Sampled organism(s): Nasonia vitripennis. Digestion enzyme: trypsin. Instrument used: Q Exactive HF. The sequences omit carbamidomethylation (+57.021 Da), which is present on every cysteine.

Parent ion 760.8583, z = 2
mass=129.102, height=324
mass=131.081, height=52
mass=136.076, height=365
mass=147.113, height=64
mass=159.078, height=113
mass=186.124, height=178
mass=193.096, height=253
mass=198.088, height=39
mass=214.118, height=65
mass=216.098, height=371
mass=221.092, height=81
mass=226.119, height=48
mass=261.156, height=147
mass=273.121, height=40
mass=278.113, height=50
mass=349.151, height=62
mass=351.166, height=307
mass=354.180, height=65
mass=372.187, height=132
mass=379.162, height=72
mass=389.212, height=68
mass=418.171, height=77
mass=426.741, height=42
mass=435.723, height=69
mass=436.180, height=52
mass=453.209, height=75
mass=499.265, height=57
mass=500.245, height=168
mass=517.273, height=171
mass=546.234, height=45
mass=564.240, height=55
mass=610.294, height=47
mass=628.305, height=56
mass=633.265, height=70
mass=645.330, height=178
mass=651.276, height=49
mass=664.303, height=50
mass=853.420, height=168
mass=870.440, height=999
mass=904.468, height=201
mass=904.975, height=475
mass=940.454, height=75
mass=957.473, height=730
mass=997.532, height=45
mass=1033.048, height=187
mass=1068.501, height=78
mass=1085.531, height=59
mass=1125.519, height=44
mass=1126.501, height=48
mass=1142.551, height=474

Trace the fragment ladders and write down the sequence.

The precursor ion at m/z 760.8583 carries charge 2+, so its neutral mass is 1519.702 Da.

y fragments, read from the C-terminus, starting with one water and one proton (19.018):
y1 147.113: +128.095 = K
y2 261.156: +114.043 = N
y3 389.212: +128.056 = Q
y4 517.273: +128.061 = Q
y5 645.330: +128.057 = Q
y7 870.440: +225.110 = perhaps P + Q (order unknown)
y8 957.473: +87.033 = S
y9 1085.531: +128.058 = Q
y10 1142.551: +57.020 = G
Remainder from the last y ion to MH+: 378.16 = an unresolved gap

b-ion series, N-terminus onward, starting at 1.007 (a proton):
b2 159.078: +158.071 = perhaps A + S, or G + T (order unknown)
b3 216.098: +57.020 = G
b4 379.162: +163.064 = Y
b5 436.180: +57.018 = G
b6 564.240: +128.060 = Q
b7 651.276: +87.036 = S

The steps fix (158.071 Da)GYGQS(225.110 Da)QQQNK, where a mass stands for residues that they leave open.

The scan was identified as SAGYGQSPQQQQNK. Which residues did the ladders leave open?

Gap 158.071 -> SA (158.069)
Gap 225.110 -> PQ (225.111)
Whole peptide: calculated 1519.702 Da, measured 1519.702.

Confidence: near certain, 99%
Assigned peaks: y1+ 147.113, y2+ 261.156, y3+ 389.212, y4+ 517.273, y5+ 645.330, y7+ 870.440, y7++ 435.723, y8+ 957.473, y9+ 1085.531, y10+ 1142.551, b2+ 159.078, b3+ 216.098, b4+ 379.162, b5+ 436.180, b6+ 564.240, b7+ 651.276, y1-H2O+ 129.102, y3-NH3+ 372.187, y4-H2O+ 499.265, y4-NH3+ 500.245, y5-NH3+ 628.305, y7-NH3+ 853.420, y8-NH3+ 940.454, y9-NH3+ 1068.501, y10-NH3+ 1125.519, b3-H2O+ 198.088, b5-H2O+ 418.171, b6-H2O+ 546.234, b7-H2O+ 633.265, a2+ 131.081, a4+ 351.166, internal GY-CO 193.096, internal GY 221.092, internal PQ 226.119, internal GQS 273.121, internal GYG 278.113, internal YGQ 349.151, internal PQQ 354.180, internal PQQQQ 610.294, imm(Y) 136.076